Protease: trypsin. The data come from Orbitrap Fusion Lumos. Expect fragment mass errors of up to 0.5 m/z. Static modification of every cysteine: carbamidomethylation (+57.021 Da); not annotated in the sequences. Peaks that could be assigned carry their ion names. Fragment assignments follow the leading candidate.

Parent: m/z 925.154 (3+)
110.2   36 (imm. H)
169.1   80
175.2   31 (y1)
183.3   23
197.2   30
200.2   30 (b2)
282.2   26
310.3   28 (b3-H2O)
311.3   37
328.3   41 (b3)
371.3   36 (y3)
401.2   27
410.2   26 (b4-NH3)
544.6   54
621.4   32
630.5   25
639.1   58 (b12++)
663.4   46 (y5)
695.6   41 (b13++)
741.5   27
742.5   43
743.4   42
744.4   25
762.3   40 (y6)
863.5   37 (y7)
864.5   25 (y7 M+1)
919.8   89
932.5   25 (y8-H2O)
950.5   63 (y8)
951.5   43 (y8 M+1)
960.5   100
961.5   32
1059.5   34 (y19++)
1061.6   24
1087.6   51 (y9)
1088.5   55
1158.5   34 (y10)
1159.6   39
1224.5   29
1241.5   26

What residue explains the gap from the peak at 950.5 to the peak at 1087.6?
The distance between the peaks is 137.1, which fits the residue mass of histidine (H), 137.1.

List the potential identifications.
QAQVVMHDQAPALIIAHSTVYEPVR
Match confidence: 0.99

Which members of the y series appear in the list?
y1, y3, y5, y6, y7, y8, y9, y10 and y19.

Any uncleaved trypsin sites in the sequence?
No, none.